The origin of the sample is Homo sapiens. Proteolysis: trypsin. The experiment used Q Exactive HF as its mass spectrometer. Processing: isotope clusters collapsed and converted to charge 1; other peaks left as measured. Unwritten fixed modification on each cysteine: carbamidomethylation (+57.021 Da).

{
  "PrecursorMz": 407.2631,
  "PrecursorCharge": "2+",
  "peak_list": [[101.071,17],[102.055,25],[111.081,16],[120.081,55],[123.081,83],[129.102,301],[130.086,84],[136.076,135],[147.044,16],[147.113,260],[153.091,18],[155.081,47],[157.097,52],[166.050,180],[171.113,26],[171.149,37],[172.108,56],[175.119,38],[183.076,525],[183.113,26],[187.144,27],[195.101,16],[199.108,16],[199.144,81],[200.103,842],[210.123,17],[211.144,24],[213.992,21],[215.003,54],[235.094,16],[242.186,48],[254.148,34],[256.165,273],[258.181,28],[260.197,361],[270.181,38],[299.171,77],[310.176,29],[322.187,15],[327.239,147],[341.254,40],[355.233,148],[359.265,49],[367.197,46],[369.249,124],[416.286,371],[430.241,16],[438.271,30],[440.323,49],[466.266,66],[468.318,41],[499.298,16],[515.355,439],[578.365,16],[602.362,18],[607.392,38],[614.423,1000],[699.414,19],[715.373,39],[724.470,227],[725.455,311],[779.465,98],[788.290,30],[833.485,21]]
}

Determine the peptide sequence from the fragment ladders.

The precursor appears at m/z 407.2631 with charge 2+; its neutral mass is 812.512 Da.

For the y series, read from the C-terminus and start from water plus a proton (19.018):
y1 147.113: +128.095 = K
y2 260.197: +113.084 = L/I
y3 359.265: +99.068 = V
y4 416.286: +57.021 = G
y5 515.355: +99.069 = V
y6 614.423: +99.068 = V
Beyond the last y ion, up to the whole peptide (MH+): 199.10 = a mass that would fit A + Q

Starting from a proton (1.007), the b series reads from the N-terminus:
b2 200.103: +199.096 = a mass that would fit A + Q
b3 299.171: +99.068 = V

Result: <gap 199.096>VVGVLK, incomplete where a mass is shown. Read L as L or I.

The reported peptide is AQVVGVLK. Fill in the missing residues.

- AQ: calculated 199.096, observed 199.096
Whole peptide: calculated 812.512 Da, measured 812.512.

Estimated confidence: 99%
Ions assigned: y6 (614.423); b2 (200.103); b2-NH3 (183.076); y5 (515.355); y4 (416.286); y2 (260.197); y7-NH3 (725.455); y1-H2O (129.102); int VVG (256.165); y1 (147.113); int VVGV (355.233); int VGVL (369.249); y1-NH3 (130.086); int VV (199.144); b3 (299.171); a2 (172.108); int VG (157.097); y3 (359.265); y2-H2O (242.186); y3-H2O (341.254); int GVL (270.181); int VV-CO (171.149); y5²⁺ (258.181); immonium Q (101.071)